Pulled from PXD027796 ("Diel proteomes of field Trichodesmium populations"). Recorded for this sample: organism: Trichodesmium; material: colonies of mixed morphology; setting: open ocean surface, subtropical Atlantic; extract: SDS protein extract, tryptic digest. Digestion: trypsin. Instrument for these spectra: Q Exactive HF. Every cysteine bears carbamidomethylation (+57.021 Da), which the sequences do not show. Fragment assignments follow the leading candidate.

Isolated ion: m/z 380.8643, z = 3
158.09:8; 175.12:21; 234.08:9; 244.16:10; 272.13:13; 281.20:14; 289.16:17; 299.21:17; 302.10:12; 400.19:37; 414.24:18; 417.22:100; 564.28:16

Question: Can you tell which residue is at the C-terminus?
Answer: R (arginine).

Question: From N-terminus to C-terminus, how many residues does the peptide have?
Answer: Length: 9 residues.

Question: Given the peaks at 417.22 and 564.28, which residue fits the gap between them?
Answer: Gap 147.06: phenylalanine (F), residue mass 147.07.

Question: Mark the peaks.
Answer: 175.12 -> y1 | 289.16 -> y2 | 417.22 -> y3 | 564.28 -> y4 | 299.21 -> b3 | 414.24 -> b4 | 158.09 -> y1-NH3 | 272.13 -> y2-NH3 | 400.19 -> y3-NH3 | 281.20 -> b3-H2O

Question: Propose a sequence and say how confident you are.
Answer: KAVDYFQNR
How sure: 99%

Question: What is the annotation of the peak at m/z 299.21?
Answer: m/z 299.21 is labelled b3, which refers to the first 3 residues (KAV), charge 1+.

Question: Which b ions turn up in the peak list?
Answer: b3 and b4.

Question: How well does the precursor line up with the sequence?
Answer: m/z calculated: 380.8647. Resulting error: -1.1 ppm.

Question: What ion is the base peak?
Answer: What appears at m/z 417.22 is y3, namely the last 3 residues (QNR), charge 1+.